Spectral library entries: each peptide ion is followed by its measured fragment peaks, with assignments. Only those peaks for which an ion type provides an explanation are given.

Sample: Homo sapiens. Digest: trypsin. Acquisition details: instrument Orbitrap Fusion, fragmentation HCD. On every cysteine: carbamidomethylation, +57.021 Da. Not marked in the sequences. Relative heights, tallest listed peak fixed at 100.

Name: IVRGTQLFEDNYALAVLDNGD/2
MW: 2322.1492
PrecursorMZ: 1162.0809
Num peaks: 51
120.08 6 Imm-F
136.07 21 Imm-Y
171.11 6 int. AV
185.13 7 int. AL
185.16 13 a2
191.07 6 y2
213.16 15 b2
229.12 21 int. LD
230.08 22 int. DN
256.16 7 int. ALA
284.20 16 int. LAV
287.10 16 y3-H2O
288.08 20 y3-NH3
305.11 35 y3
343.16 23 int. LDN
349.15 6 int. NYA
369.26 6 b3
393.14 7 int. DNY
400.18 13 int. LDNG
402.12 8 y4-H2O
403.11 35 y4-NH3
515.21 14 y5-H2O
516.19 49 y5-NH3
533.22 43 y5
580.31 16 b10^2
615.26 8 y6-NH3
637.33 23 b11^2
655.39 36 b6
709.85 13 b12-H2O^2
718.86 68 b12^2
740.48 26 a7
745.87 16 b13-NH3^2
754.38 30 b13^2
768.47 34 b7
887.55 18 a8
915.54 47 b8
1016.59 7 a9
1044.58 42 b9
1159.61 100 b10
1273.65 49 b11
1408.72 44 a12
1436.72 27 b12
1479.76 45 a13
1507.75 67 b13
1592.84 50 a14
1620.84 64 b14
1663.88 43 a15
1691.88 59 b15
1762.94 63 a16
1790.95 36 b16
1904.02 6 b17
Chance of being right: 99%

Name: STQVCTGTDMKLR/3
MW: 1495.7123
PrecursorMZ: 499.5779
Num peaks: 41
133.04 21 Imm-C(cam)
161.09 41 a2
171.08 35 b2-H2O
175.12 19 y1
189.09 32 b2
200.14 29 y3-NH3^2
212.10 6 int. TQ-H2O
228.13 12 int. QV
230.11 12 int. TQ
232.11 9 int. VC-CO
234.09 12 int. CT-CO
260.11 15 int. VC
262.09 9 int. CT
274.17 26 y4^2
288.20 20 y2
299.13 21 b3-H2O
317.15 12 b3
331.69 6 y5^2
382.21 7 y6^2
388.16 7 int. QVC
410.72 23 y7^2
416.30 24 y3
452.24 18 y8-H2O^2
461.24 40 y8^2
493.57 6 precursor-H2O^3
532.25 21 y9-H2O^2
532.75 20 y9-NH3^2
541.26 86 y9^2
547.34 43 y4
590.79 41 y10^2
645.82 36 y11-H2O^2
646.31 67 y11-NH3^2
662.37 43 y5
763.41 27 y6
802.42 10 y7-H2O
820.43 98 y7
903.47 10 y8-H2O
921.48 100 y8
1064.49 8 y9-NH3
1081.51 64 y9
1180.58 6 y10
Chance of being right: 99%